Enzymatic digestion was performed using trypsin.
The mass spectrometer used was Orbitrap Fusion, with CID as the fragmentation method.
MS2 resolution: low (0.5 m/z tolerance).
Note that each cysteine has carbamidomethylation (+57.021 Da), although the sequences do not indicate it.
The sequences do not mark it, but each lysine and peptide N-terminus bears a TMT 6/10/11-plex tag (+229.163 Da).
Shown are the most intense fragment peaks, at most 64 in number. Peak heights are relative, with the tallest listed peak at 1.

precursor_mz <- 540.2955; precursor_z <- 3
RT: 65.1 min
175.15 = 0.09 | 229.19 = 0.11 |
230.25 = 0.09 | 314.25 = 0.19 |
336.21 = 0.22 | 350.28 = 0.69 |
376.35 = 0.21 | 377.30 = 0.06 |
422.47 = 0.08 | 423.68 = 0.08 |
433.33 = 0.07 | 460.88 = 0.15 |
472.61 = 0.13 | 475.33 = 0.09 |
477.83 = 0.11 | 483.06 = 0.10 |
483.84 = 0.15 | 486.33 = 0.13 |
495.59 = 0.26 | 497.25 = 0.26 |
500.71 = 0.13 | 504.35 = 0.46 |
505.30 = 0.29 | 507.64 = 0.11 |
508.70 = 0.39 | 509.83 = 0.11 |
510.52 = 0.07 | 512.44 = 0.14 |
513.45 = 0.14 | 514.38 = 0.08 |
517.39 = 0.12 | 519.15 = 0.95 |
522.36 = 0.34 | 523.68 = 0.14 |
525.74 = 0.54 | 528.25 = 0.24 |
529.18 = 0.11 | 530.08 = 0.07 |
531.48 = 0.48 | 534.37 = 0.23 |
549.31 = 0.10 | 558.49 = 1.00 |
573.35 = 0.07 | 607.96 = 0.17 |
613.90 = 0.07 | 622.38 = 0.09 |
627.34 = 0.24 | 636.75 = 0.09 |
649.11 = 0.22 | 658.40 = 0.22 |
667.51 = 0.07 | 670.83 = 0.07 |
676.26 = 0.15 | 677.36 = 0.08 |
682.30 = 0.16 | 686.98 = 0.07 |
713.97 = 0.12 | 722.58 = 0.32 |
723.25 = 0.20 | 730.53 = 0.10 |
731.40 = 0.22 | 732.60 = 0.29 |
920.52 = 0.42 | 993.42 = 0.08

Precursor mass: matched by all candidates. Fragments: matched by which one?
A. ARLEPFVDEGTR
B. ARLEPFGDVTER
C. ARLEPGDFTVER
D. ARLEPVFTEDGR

B. b and y ions matched in the spectrum: 9 for A, 14 for B, 10 for C and 8 for D.

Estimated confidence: almost certain, 99%
Peak assignments:
175.15 y1
504.35 y4
676.26 y6
920.52 y8
460.88 y8(2+)
525.74 y9(2+)
229.19 b2(2+)
350.28 b4(2+)
472.61 b6(2+)
500.71 b7(2+)
558.49 b8(2+)
607.96 b9(2+)
658.40 b10(2+)
723.25 b11(2+)
486.33 y4-18
549.31 b8-18(2+)
713.97 b11-18(2+)
534.37 parent-18(3+)
677.36 y6 iso1